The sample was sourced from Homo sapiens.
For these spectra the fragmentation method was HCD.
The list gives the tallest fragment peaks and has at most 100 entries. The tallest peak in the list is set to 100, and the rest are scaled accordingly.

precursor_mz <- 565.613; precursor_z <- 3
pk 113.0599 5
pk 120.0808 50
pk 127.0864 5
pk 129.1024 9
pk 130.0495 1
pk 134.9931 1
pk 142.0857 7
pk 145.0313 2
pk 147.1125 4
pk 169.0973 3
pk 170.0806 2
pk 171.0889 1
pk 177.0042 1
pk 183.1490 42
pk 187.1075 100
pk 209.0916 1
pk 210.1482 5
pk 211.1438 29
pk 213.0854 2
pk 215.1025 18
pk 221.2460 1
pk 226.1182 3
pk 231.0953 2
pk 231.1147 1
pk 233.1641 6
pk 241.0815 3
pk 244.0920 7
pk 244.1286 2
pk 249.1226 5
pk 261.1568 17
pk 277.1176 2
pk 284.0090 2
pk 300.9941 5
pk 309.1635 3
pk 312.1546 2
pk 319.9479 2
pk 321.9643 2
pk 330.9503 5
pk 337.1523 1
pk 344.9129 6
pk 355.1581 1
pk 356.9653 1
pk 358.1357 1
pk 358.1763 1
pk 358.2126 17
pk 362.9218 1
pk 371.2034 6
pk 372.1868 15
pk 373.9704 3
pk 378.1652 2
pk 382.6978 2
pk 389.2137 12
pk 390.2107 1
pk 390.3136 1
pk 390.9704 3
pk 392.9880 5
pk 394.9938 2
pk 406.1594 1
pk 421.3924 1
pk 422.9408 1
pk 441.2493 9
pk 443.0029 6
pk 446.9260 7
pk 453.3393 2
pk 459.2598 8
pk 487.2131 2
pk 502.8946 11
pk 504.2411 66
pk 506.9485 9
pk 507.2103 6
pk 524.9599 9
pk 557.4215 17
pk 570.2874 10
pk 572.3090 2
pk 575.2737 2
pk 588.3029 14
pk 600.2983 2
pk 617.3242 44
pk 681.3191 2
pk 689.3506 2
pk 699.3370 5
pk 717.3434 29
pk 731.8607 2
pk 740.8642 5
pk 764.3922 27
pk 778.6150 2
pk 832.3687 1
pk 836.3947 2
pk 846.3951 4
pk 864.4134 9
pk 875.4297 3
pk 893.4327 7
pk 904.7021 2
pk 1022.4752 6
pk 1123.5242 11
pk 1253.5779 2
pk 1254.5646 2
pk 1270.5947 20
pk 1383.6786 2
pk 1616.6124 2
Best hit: DVPIFTEEFLDQNK (prob. 99%)
Calculated mass: 1693.8199 Da; Protein match: SWI/SNF-related matrix-associated actin-dependent regulator of chromatin subfamily E member 1-related (HMG20B, Q9P0W2); Order not shown by the fragments: D1-V2
Identified fragments: 120.0808 is imm(F), 129.1024 is y1-18, 147.1125 is y1, 183.1490 is internal PI-28, 187.1075 is a2, 211.1438 is internal PI, 213.0854 is internal TE-18, 215.1025 is b2, 231.0953 is internal TE, 231.1147 is internal FT-18, 244.0920 is internal DQ, 244.1286 is y2-17, 249.1226 is internal FT, 261.1568 is y2, 277.1176 is internal EF, 309.1635 is y5^2+, 312.1546 is b3, 358.1357 is internal DQN, 358.2126 is internal PIF, 371.2034 is y3-18, 372.1868 is y3-17, 378.1652 is internal FTE, 382.6978 is y6^2+, 389.2137 is y3, 406.1594 is internal EEF, 459.2598 is internal PIFT, 487.2131 is y4-17, 504.2411 is y4, 507.2103 is internal FTEE, 572.3090 is b5, 588.3029 is internal PIFTE, 600.2983 is y5-17, 617.3242 is y5, 717.3434 is internal PIFTEE, 731.8607 is y12-18^2+, 740.8642 is y12^2+, 764.3922 is y6, 875.4297 is y7-18, 893.4327 is y7, 1022.4752 is y8, 1123.5242 is y9, 1253.5779 is y10-17, 1270.5947 is y10, 1383.6786 is y11